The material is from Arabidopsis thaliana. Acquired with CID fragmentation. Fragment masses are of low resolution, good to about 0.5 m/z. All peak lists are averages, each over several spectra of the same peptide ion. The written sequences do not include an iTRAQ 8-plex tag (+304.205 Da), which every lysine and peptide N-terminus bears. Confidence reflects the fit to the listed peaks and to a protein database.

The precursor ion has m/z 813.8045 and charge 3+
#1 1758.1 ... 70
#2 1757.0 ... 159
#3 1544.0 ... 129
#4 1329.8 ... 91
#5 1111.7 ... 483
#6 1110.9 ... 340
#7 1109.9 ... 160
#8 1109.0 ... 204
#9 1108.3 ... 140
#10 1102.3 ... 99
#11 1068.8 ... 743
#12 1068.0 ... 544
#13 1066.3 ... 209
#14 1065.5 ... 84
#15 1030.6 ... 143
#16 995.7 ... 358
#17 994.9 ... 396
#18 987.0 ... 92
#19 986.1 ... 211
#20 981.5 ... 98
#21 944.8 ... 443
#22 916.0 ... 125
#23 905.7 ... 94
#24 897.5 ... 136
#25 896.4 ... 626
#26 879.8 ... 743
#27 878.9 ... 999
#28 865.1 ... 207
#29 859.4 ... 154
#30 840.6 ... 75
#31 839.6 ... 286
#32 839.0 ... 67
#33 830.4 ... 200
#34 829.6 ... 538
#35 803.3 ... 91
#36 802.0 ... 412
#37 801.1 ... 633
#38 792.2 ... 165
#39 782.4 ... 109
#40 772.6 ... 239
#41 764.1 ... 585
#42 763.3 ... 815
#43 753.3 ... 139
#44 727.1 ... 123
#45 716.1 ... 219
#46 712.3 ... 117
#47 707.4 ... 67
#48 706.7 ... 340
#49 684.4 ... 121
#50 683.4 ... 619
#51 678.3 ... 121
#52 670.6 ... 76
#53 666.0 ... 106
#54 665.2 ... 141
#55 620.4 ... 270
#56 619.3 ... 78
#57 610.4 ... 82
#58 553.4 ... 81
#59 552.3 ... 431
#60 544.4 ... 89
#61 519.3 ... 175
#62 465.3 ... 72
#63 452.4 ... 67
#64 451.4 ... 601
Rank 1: DVTPLSIGLETLGGVMTK
Chance of being right: 0.50
Other possibilities: DVTPLSLGLETLGGVMTK (0.50)
What each peak is (top candidate):
* 451.4 = y1+
* 452.4 = y1+ isotope
* 519.3 = b2+
* 544.4 = b8++
* 552.3 = y2+
* 553.4 = y2+ isotope
* 620.4 = b3+ or y9++
* 665.2 = b10++ or y3-H2O+
* 683.4 = y3+
* 684.4 = y3+ isotope
* 716.1 = b11++
* 772.6 = b12++
* 782.4 = y4+
* 792.2 = b13-H2O++
* 801.1 = b13++
* 829.6 = b14++
* 839.6 = y5+
* 840.6 = y5+ isotope
* 878.9 = b15++
* 896.4 = y6+
* 897.5 = y6+ isotope
* 944.8 = b16++
* 986.1 = b17-H2O++
* 994.9 = b17++
* 1030.6 = b7+
* 1110.9 = y8+
* 1329.8 = b10+
* 1544.0 = b12+
* 1757.0 = b15+
* 1758.1 = b15+ isotope